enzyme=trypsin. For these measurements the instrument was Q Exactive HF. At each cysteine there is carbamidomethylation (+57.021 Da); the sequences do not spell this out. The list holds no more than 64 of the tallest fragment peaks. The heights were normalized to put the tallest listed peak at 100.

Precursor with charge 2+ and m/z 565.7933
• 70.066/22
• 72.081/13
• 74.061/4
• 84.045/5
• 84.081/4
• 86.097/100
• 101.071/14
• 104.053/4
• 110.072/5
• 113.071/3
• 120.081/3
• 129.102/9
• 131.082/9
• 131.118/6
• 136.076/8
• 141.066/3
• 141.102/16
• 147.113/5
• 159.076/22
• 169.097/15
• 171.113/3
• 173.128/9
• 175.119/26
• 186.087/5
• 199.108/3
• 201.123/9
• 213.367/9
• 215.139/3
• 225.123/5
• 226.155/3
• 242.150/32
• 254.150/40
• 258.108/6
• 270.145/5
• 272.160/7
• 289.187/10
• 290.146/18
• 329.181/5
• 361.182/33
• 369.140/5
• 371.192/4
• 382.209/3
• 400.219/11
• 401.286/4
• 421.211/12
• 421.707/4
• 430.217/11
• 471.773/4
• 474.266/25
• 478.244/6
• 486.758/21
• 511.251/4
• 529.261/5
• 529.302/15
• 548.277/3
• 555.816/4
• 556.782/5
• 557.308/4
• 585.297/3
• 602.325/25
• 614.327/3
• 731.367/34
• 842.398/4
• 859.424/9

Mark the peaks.
175.119 is y1 | 290.146 is y2 | 361.182 is y3 | 474.266 is y4 | 602.325 is y5 | 731.367 is y6 | 859.424 is y7 | 430.217 is y7^2 | 486.758 is y8^2 | 159.076 is b2 | 272.160 is b3 | 400.219 is b4 | 529.261 is b5 | 585.297 is y5-NH3 | 842.398 is y7-NH3 | 421.211 is y7-H2O^2 | 421.707 is y7-NH3^2 | 478.244 is y8-NH3^2 | 141.066 is b2-H2O | 254.150 is b3-H2O | 382.209 is b4-H2O | 511.251 is b5-H2O | 131.082 is a2 | 556.782 is parent-H2O^2 | 173.128 is int(SL-CO) | 201.123 is int(SL) | 242.150 is int(LQ) | 258.108 is int(QE) | 329.181 is int(SLQ) | 371.192 is int(LQE) | 84.045 is immonium E-H2O | 86.097 is immonium L/I | 101.071 is immonium Q

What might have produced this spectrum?
1) ASLQEQLADR (prob. 0.99)

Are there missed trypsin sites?
No.

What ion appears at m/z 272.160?
The peak at m/z 272.160 is assigned to b3, which represents the first 3 residues (ASL), charge 1+.